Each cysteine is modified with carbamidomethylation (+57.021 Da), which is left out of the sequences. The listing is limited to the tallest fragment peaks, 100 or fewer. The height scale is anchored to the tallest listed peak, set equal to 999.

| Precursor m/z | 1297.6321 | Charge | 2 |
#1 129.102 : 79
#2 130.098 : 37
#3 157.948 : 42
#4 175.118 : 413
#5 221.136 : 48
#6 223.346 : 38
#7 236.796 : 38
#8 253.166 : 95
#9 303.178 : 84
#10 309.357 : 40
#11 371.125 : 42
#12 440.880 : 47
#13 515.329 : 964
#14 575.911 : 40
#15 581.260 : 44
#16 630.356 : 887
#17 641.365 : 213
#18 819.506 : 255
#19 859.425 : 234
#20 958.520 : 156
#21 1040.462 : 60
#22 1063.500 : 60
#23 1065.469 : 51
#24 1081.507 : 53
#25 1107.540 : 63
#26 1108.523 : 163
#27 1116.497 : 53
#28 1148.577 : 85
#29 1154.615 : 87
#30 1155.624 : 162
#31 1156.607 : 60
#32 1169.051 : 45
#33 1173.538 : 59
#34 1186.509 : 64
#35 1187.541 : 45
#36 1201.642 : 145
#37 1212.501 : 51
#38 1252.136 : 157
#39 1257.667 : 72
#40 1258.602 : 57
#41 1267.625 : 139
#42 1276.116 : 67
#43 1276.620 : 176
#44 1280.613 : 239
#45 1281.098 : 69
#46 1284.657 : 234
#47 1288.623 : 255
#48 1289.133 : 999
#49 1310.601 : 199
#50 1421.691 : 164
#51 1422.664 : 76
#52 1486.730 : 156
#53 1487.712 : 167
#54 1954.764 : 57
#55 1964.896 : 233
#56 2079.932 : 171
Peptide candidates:
1. LREIELLCQEHGQENDDLVQR	good
PTMs: only the fixed ones
Theoretical neutral mass: 2593.2555 Da
Precursor mass error: -2.2 ppm
Backbone bonds with an ion: 9 of 20
From protein: Microtubule-associated protein RP/EB family member 2 (MAPRE2, Q15555)
Residues: 272-292
Assigned peaks:
175.118,y(1)
303.178,y(2)
515.329,y(4)
630.356,y(5)
859.425,y(7)
1173.538,y(10)
1310.601,y(11)
641.365,b(5)
1155.624,b(9)
1284.657,b(10)
1964.896,b(16)
2079.932,b(17)
1040.462,b(17)^2
253.166,b(2)-NH3
1267.625,b(10)-NH3
1288.623,precursor-H2O^2
1289.133,precursor-NH3^2

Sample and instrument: The sample was prepared from Homo sapiens. Sample details: run type: fraction series; strain: MHCC97H; material: cells; health: hepatocellular carcinoma; method: Q Exactive, data-dependent LC-MS/MS. Ions fragmented via HCD.